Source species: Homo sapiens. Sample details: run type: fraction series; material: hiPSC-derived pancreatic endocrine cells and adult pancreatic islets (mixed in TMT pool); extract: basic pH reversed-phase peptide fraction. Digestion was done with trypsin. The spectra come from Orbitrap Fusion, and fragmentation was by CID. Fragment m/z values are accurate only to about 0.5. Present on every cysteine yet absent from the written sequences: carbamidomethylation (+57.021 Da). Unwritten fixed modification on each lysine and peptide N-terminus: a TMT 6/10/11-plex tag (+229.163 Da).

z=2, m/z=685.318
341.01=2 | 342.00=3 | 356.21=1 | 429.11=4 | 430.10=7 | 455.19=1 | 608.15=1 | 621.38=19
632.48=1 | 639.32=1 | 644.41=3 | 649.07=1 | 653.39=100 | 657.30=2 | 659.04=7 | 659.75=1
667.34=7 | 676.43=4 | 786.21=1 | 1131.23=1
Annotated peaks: b2 +QA (429.11), b4 +VE (657.30), b5 +E (786.21), b4-H2O (639.32), parent-H2O^2+ (676.43)
Match: QAVEEM(ox)M(ox)DR
Certainty: fairly confident, 90%
Alternatives: none found
Formula: C51[13C]4H93N14[15N]O21S2
Calculated monoisotopic mass: 1368.6216 Da
Bonds covered: 3 of 8
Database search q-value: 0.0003
From protein: Shootin-1 (SHTN1, A0MZ66)
Position in protein: 408-416
Organism: Homo sapiens
Measured neutral mass: 1368.621 Da
Order not fixed by the main ion series: Q1-A2, V3-E4, M6-R9